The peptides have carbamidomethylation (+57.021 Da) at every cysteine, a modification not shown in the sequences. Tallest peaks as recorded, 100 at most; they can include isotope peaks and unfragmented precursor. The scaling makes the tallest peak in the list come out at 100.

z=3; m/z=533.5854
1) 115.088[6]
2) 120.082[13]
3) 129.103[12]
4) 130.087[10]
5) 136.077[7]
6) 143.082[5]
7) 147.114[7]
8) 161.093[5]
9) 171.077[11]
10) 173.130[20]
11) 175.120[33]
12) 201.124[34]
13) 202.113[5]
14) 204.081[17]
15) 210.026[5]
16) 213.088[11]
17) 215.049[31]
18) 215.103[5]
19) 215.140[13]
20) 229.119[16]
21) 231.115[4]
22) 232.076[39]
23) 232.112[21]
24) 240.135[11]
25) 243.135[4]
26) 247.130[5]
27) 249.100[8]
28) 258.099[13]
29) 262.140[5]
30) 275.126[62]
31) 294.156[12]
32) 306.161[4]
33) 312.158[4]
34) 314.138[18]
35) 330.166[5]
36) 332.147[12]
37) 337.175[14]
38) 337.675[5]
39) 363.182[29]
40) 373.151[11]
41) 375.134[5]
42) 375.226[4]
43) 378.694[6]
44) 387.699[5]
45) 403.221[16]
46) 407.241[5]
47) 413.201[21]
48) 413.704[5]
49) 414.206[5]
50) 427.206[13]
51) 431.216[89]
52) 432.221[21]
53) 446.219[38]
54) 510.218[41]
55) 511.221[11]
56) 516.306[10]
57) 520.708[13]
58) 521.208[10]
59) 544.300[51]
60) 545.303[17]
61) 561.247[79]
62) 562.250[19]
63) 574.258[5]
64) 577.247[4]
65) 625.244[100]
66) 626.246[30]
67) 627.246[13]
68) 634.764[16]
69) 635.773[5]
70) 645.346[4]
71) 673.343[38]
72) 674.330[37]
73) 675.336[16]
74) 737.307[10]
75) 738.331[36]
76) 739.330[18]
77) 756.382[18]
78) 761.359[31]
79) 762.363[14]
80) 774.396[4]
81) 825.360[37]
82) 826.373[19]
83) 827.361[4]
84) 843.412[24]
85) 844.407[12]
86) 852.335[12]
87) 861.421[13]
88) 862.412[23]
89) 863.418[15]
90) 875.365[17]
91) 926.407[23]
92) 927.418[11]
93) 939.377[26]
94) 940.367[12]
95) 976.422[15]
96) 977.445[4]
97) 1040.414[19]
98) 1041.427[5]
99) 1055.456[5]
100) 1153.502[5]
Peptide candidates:
1. HHGVIETSLDM(+15.99)GMR (95%)
Modified residues: oxidation on M11; Precursor mass error: +0.2 ppm; Bonds covered: 12 of 13; Protein: Small ribosomal subunit protein bS6 (rpsF, P56013); Protein positions: 33-46; Species: Helicobacter pylori; Precursor neutral mass: 1597.734 Da; Order not shown by the fragments: none
Annotation: 625.244 y5 | 431.216 b4 | 561.247 y5-64 | 275.126 b2 | 544.300 b5 | 510.218 y4 | 446.219 y4-64 | 673.343 b6 | 674.330 y6-64 | 825.360 y7 | 738.331 y6 | 201.124 internal-SL | 175.120 y1 | 761.359 y7-64 | 626.246 y5 M+1 | 363.182 y3 | 843.412 b8-18 | 862.412 y8-64 | 926.407 y8 | 413.201 b4-18 | 432.221 b4 M+1 | 173.130 internal-SL-28 | 562.250 y5-64 M+1 | 739.330 y6 M+1 | 314.138 b3-18 | 756.382 b7-18 | 545.303 b5 M+1 | 229.119 internal-LD | 675.336 y6-64 M+1 | 403.221 a4 | 863.418 y8-64 M+1 | 337.175 b6^2 | 762.363 y7-64 M+1 | 861.421 b8 | 215.140 internal-IE-28 | 627.246 y5 M+2 | 332.147 b3 | 294.156 internal-HGV | 927.418 y8 M+1 | 511.221 y4 M+1 | 516.306 a5 | 378.694 b7-18^2 | 247.130 a2 | 1055.456 y9 | 337.675 b6^2 M+1 | 387.699 b7^2 | 407.241 internal-HGVI | 414.206 b4-18 M+1 | 306.161 y2 | 645.346 a6 | 774.396 b7 | 243.135 internal-IE
Probably co-isolated: ACVDLTSDYM(+15.99)HDR/3 at m/z 533.56, with 232.076 b2 | 427.206 y3 | 737.307 y5 | 852.335 y6 | 1040.414 y8 | 1153.502 y9

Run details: Recorded for this sample: organism: Helicobacter pylori. Protease for the digest: trypsin.